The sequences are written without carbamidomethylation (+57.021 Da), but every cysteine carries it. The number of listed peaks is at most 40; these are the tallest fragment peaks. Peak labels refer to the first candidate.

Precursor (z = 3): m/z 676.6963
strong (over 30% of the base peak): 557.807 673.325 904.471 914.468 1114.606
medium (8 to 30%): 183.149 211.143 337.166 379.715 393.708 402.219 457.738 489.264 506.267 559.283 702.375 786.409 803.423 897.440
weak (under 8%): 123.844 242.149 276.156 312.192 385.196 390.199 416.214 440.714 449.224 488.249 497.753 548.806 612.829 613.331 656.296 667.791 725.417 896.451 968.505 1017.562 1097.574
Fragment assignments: y2 at 276.156; y3 at 390.199; y4 at 489.264; y6 at 702.375; y7 at 803.423; y7++ at 402.219; y8 at 904.471; y9 at 1017.562; y10 at 1114.606; y10++ at 557.807; b5 at 488.249; b6 at 559.283; b7 at 673.325; b7++ at 337.166; b8 at 786.409; b8++ at 393.708; b9 at 914.468; b9++ at 457.738; b10++ at 506.267; b12++ at 613.331; y10-NH3 at 1097.574; y10-H2O++ at 548.806; y11-H2O++ at 612.829; b7-NH3 at 656.296; b8-NH3++ at 385.196; b9-H2O at 896.451; b9-NH3 at 897.440; b9-NH3++ at 449.224; b10-NH3++ at 497.753; int. PI-CO at 183.149; int. PI at 211.143; int. LQ at 242.149; int. PIT at 312.192; int. TTNV at 416.214
Sequence: KSANSANLQPITTNVVNEK (confidence 99%)
PTMs: none
Molecular formula: C85H146N26O31
Calculated monoisotopic mass: 2027.0647 Da
Mass error: +1.2 ppm
Matched intensity: 96%
From protein: Pre-mRNA-splicing factor cwf28 (cwf28, O43031)
Location: 151-169
Protein's organism: Schizosaccharomyces pombe
Measured neutral mass: 2027.067 Da
Order taken from the database: K1-S5, N14-V15, E18-K19

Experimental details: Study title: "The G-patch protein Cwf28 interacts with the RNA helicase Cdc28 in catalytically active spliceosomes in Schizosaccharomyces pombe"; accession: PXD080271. Taxonomy: Schizosaccharomyces pombe. Sample conditions: strain: h- cwf28-TAP::KanMX4; genotype: Cwf28 C-terminally TAP-tagged; material: tandem affinity purification eluate from cells; treatment: bait: Cwf28-TAP; medium: YE + 5S, 32 °C; extract: tandem affinity purification, tryptic digest. The proteins were cleaved with trypsin. The instrument was LTQ Orbitrap Elite, and the fragmentation method was HCD.